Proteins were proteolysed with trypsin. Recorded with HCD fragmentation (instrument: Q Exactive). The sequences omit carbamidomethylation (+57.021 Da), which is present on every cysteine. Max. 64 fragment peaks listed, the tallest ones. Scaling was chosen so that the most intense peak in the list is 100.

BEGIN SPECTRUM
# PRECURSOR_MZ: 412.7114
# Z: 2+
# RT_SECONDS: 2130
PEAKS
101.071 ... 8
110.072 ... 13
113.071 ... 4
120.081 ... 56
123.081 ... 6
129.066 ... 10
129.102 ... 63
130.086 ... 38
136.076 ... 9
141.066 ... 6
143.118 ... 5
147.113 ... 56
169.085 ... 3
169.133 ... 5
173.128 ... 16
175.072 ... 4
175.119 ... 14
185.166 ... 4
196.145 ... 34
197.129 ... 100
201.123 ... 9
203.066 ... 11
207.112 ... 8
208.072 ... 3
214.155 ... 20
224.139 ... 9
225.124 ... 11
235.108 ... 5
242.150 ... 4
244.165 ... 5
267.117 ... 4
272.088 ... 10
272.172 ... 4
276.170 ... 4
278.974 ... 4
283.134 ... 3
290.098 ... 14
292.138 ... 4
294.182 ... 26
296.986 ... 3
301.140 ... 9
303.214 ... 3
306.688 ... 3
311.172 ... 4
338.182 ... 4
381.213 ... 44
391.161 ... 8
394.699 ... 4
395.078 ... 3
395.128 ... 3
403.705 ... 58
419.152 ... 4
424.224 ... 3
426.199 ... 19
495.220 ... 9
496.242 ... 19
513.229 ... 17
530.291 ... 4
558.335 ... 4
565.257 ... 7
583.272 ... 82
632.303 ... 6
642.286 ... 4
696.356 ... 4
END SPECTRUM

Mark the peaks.
147.113 [y_1], 294.182 [y_2], 381.213 [y_3], 496.242 [y_4], 583.272 [y_5], 292.138 [y_5^2], 696.356 [y_6], 242.150 [b_2], 129.102 [y_1-H2O], 130.086 [y_1-NH3], 276.170 [y_2-H2O], 565.257 [y_5-H2O], 283.134 [y_5-H2O^2], 224.139 [b_2-H2O], 225.124 [b_2-NH3], 311.172 [b_3-H2O], 426.199 [b_4-H2O], 513.229 [b_5-H2O], 101.071 [a_1], 214.155 [a_2], 403.705 [p-H2O^2], 173.128 [internal LS-CO], 175.072 [internal SD-CO], 201.123 [internal LS], 203.066 [internal SD], 207.112 [internal SF-CO], 235.108 [internal SF], 272.088 [internal SDS-H2O], 290.098 [internal SDS], 120.081 [imm. F]

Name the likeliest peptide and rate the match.
- QLSDSFK [confident, 99%]

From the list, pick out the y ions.
y1, y2, y3, y4, y5 and y6.

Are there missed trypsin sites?
None.

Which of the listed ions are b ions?
b2.